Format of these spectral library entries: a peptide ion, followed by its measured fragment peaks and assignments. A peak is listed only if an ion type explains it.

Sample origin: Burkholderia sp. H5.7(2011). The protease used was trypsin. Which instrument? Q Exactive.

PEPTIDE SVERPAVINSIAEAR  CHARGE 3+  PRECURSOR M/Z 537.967
mz:157.134 int:6 [int(IA-CO)]; mz:158.093 int:12 [y1-NH3]; mz:159.113 int:34 [a2]; mz:169.097 int:6 [b2-H2O]; mz:171.113 int:7 [int(AV)]
mz:175.119 int:19 [y1]; mz:185.129 int:4 [int(IA)]; mz:187.108 int:12 [b2]; mz:201.124 int:5 [int(SI)]; mz:228.134 int:14 [int(IN)]
mz:229.132 int:7 [y2-NH3]; mz:246.157 int:37 [y2]; mz:370.211 int:6 [b7++]; mz:375.198 int:9 [y3]; mz:472.253 int:9 [b4]
mz:483.771 int:6 [b9++]; mz:575.316 int:53 [b11-NH3++]; mz:612.347 int:5 [a6]; mz:640.343 int:25 [b6]; mz:646.353 int:36 [y6]
mz:704.889 int:6 [y13-NH3++]; mz:711.416 int:32 [a7]; mz:713.398 int:18 [y13++]; mz:739.411 int:100 [b7]; mz:743.370 int:9 [y7-NH3]
mz:760.396 int:57 [y7]; mz:824.502 int:15 [a8]; mz:852.495 int:32 [b8]; mz:873.484 int:5 [y8]; mz:966.541 int:13 [b9]
P(correct): 0.99

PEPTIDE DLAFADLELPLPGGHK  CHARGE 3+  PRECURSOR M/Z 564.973
mz:120.081 int:16 [imm F]; mz:129.103 int:4 [y1-H2O]; mz:147.113 int:2 [y1]; mz:183.149 int:8 [int(LP-CO)]; mz:191.118 int:14 [int(AF-CO)]
mz:201.124 int:100 [a2]; mz:211.145 int:5 [int(LP)]; mz:215.139 int:2 [int(LE-CO)]; mz:219.113 int:13 [int(AF)]; mz:229.119 int:44 [b2]
mz:243.134 int:6 [int(LE)]; mz:284.171 int:3 [y2]; mz:300.156 int:18 [b3]; mz:334.140 int:14 [int(FAD)]; mz:340.186 int:2 [int(ELP)]
mz:341.195 int:2 [y3]; mz:349.161 int:7 [int(PGGH)]; mz:353.209 int:4 [y7++]; mz:356.218 int:2 [int(LEL)]; mz:358.162 int:8 [int(DLE)]
mz:398.214 int:2 [y4]; mz:405.176 int:5 [int(AFAD)]; mz:419.229 int:3 [a4]; mz:429.199 int:7 [int(ADLE)]; mz:447.225 int:4 [b4]
mz:490.266 int:3 [a5]; mz:495.268 int:67 [y5]; mz:500.245 int:2 [b5-H2O]; mz:518.263 int:4 [b5]; mz:608.352 int:5 [y6]
mz:633.290 int:2 [b6]; mz:705.405 int:62 [y7]; mz:746.372 int:2 [b7]; mz:818.490 int:15 [y8]; mz:929.512 int:4 [y9-H2O]
mz:947.531 int:9 [y9]; mz:1060.612 int:3 [y10]; mz:1175.634 int:4 [y11]; mz:1246.677 int:3 [y12]
P(correct): 0.99